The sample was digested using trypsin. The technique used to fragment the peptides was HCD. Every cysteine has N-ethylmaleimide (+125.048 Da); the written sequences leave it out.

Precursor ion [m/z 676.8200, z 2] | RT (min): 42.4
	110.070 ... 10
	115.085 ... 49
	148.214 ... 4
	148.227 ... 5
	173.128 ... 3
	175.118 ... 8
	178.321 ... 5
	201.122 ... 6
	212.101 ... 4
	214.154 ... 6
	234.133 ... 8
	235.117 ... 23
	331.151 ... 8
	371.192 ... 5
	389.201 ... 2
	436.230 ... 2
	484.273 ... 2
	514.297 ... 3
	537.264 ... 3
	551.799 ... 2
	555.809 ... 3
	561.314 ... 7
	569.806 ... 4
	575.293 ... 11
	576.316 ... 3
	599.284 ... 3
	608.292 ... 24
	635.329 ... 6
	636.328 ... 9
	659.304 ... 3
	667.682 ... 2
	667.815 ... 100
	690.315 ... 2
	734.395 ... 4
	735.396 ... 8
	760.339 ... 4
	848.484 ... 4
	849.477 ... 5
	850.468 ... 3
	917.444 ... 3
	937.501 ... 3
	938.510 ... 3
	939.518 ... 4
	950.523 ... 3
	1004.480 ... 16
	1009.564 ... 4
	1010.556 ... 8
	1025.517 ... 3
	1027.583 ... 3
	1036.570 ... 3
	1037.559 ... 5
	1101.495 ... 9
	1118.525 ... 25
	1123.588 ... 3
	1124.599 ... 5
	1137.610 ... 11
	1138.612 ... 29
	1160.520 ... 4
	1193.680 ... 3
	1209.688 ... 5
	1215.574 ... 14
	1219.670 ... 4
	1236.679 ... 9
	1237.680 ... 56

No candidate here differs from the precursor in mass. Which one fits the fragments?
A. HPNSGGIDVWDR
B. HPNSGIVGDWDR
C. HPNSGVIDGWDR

The answer is A. Counting the matched b and y ions gives 9 for A, 7 for B and 7 for C.

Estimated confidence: very high
Fragment matches:
- y1, 175.118
- y4, 575.293
- y5, 690.315
- y8, 917.444
- y9, 1004.480
- y10, 1118.525
- y11, 1215.574
- y11^2, 608.292
- b2, 235.117
- y10-NH3, 1101.495
- y11-H2O^2, 599.284
- b3-H2O, 331.151
- b8-H2O, 760.339
- b11-H2O, 1160.520
- precursor-H2O^2, 667.815
- int(PN), 212.101
- imm H, 110.070